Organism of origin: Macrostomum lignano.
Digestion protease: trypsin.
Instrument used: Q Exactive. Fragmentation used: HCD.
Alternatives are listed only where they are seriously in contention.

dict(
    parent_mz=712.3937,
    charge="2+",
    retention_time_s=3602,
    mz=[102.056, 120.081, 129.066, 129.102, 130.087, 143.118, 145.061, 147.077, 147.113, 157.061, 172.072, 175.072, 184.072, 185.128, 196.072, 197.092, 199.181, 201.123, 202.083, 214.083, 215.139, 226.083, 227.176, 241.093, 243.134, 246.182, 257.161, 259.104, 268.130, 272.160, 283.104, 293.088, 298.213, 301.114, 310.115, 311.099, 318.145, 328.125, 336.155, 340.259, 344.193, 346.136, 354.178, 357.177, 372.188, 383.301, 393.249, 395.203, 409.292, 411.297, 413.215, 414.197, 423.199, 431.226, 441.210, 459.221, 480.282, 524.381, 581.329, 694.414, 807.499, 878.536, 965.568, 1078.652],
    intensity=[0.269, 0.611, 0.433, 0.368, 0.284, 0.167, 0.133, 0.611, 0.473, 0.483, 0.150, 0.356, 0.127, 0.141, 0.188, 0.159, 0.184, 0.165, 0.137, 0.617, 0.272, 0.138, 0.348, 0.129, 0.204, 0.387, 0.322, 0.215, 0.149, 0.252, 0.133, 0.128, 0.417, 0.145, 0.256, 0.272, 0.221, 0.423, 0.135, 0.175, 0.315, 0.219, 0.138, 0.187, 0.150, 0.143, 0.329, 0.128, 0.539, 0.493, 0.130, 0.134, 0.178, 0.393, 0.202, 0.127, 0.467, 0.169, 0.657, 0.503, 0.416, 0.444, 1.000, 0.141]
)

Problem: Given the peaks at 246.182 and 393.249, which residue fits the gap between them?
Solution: The peaks are 147.067 apart, matching phenylalanine (F) with residue mass 147.068.

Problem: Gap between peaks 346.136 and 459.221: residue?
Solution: Measured gap 113.085 versus residue mass 113.084: a match to leucine or isoleucine (L/I).

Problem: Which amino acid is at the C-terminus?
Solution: The residue is lysine (K).

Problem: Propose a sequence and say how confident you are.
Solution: {"SSGGGLSALLTSFVK": 0.99}

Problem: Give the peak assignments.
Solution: {"147.113": "y1", "246.182": "y2", "393.249": "y3", "480.282": "y4", "581.329": "y5", "694.414": "y6", "807.499": "y7", "878.536": "y8", "965.568": "y9", "1078.652": "y10", "175.072": "b2", "346.136": "b5", "459.221": "b6", "129.102": "y1-H2O", "130.087": "y1-NH3", "157.061": "b2-H2O", "214.083": "b3-H2O", "328.125": "b5-H2O", "441.210": "b6-H2O", "147.077": "a2", "431.226": "a6", "145.061": "internal-SG", "172.072": "internal-GGG", "184.072": "internal-SGG-H2O", "185.128": "internal-AL", "199.181": "internal-LL-CO", "201.123": "internal-LS", "202.083": "internal-SGG", "215.139": "internal-LT", "227.176": "internal-LL", "259.104": "internal-SGGG", "272.160": "internal-LSA", "298.213": "internal-ALL", "318.145": "internal-TSF-H2O", "336.155": "internal-TSF", "120.081": "imm F"}

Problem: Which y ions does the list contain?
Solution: y1, y2, y3, y4, y5, y6, y7, y8, y9 and y10.

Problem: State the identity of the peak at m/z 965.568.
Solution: Identity of m/z 965.568: y9 - the last 9 residues (SALLTSFVK), charge 1+.

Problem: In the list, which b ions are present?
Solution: b2, b5 and b6.